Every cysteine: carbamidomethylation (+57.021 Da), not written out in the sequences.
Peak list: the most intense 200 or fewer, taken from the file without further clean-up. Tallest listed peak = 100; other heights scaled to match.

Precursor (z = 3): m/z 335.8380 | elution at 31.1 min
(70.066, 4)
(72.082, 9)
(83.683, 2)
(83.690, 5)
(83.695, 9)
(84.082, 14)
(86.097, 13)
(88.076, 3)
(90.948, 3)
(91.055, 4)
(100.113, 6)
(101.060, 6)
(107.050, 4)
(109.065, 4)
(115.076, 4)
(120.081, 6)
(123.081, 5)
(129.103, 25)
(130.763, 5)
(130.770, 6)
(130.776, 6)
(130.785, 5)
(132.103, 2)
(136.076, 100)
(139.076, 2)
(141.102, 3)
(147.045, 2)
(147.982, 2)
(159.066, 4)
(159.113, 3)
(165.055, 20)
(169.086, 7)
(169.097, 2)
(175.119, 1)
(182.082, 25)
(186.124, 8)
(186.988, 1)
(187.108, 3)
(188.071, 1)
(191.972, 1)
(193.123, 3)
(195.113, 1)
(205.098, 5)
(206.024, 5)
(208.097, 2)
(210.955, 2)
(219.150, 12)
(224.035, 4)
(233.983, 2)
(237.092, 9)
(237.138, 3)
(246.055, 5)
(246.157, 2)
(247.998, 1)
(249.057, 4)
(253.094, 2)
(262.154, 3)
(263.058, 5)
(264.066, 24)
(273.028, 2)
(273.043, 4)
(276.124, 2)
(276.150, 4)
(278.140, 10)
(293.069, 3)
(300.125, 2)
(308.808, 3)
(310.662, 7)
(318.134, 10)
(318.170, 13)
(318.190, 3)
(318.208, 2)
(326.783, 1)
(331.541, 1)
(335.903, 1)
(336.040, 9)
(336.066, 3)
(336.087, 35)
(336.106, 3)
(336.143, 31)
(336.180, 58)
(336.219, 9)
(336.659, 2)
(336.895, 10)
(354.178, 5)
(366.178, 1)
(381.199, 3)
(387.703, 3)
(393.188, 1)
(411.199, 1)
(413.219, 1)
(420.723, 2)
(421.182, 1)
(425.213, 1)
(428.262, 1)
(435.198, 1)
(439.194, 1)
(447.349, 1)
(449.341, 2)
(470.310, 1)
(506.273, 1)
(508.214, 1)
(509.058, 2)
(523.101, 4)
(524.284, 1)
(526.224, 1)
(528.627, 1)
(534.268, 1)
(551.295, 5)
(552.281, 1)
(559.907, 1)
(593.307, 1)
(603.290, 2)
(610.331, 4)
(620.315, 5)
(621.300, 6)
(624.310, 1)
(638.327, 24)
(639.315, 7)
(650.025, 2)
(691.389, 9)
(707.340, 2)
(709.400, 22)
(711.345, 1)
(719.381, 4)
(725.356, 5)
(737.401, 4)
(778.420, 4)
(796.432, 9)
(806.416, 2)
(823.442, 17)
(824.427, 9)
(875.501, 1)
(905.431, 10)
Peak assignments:
immonium V	72.082
immonium K-NH3	84.082
immonium L/I	86.097
immonium Y	136.076
b3-H2O++	141.102
b2-NH3+	169.097
y1+	182.082
b2+	186.124
b5++	276.150
b6-H2O++	310.662
internal IDH	366.178
internal HSVS	411.199
internal DHSV	439.194
b5-NH3+	534.268
b5+	551.295
a6+	610.331
b6-H2O+	620.315
b6-NH3+	621.300
b6+	638.327
a7+	709.400
b7-H2O+	719.381
b7+	737.401
a8+	796.432
b8-H2O+	806.416
b8+	824.427
Suggested sequence: GKIDHSVSY
Match confidence: high
Could also be: none in contention
Molecular formula: C44H68N12O15
Matched intensity: 33%
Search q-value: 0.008
Protein match: Versican core protein (VCAN, P13611)
Location: 1096-1104
Taxon: Homo sapiens
Order taken from the database: G1-K2, I3-H5

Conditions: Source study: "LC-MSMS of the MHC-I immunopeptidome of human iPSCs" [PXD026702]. Derived from Homo sapiens. Sample conditions: strain: Fibro-iPSC; material: cells; treatment: interferon gamma; dose: 40 ng/mL; time: 72 hours; extract: MHC class I immunoprecipitation (W6/32). The peptides were measured without protease digestion. Instrument of acquisition: Q Exactive HF.